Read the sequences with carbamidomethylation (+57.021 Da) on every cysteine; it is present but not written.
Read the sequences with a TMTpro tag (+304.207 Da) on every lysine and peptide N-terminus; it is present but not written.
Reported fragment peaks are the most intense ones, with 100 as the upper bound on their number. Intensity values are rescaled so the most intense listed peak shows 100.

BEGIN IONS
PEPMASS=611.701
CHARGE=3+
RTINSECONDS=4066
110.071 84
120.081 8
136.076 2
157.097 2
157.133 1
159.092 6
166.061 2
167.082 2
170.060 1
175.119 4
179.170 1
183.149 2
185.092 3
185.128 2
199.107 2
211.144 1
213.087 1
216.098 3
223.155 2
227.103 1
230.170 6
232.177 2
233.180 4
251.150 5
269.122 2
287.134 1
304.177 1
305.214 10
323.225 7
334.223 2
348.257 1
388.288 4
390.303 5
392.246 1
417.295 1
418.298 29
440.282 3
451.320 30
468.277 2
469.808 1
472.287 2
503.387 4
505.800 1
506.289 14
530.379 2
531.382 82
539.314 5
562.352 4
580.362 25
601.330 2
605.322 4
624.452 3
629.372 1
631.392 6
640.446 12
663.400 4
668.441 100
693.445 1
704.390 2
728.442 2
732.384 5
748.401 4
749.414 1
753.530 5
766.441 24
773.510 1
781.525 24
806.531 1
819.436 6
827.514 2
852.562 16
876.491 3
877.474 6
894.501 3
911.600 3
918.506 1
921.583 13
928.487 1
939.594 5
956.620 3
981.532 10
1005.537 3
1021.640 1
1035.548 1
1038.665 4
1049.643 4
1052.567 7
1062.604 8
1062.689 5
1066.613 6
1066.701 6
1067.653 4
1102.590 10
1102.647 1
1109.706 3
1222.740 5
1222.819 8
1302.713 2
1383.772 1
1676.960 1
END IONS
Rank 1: LIHLASQWEK
ID confidence: firm, 99%
Elemental formula: C73[13C]14H139N17[15N]4O21
Monoisotopic mass: 1832.0805 Da
Share of listed intensity explained: 72%
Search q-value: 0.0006
Protein: Coiled-coil domain-containing protein 22 (Ccdc22, P86182)
Protein's organism: Rattus norvegicus
Order taken from the database: none
Annotated peaks:
* 110.071 = Imm-H
* 157.133 = int. LA-28
* 159.092 = Imm-W
* 185.128 = int. LA
* 216.098 = int. SQ
* 223.155 = int. IH-28
* 251.150 = int. IH
* 269.122 = int. ASQ-18
* 287.134 = int. ASQ
* 305.214 = whole tag
* 390.303 = a1
* 418.298 = b1
* 451.320 = y1
* 503.387 = a2
* 531.382 = b2
* 562.352 = y2-18
* 580.362 = y2
* 640.446 = a3
* 668.441 = b3
* 749.414 = y3-17
* 753.530 = a4
* 766.441 = y3
* 781.525 = b4
* 852.562 = b5
* 876.491 = y4-18
* 877.474 = y4-17
* 894.501 = y4
* 911.600 = a6
* 921.583 = b6-18
* 939.594 = b6
* 981.532 = y5
* 1035.548 = y6-17
* 1049.643 = b7-18
* 1052.567 = y6
* 1067.653 = b7
* 1302.713 = y8

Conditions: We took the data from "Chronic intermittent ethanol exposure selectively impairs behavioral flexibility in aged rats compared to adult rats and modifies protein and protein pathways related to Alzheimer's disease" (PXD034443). Derived from Rattus norvegicus. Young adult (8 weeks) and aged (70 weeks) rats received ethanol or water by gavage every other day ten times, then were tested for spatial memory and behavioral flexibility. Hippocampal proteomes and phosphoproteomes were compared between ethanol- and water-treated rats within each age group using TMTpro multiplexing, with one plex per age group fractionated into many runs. Proteins were cut into peptides with trypsin. Acquisition was done on Q Exactive HF.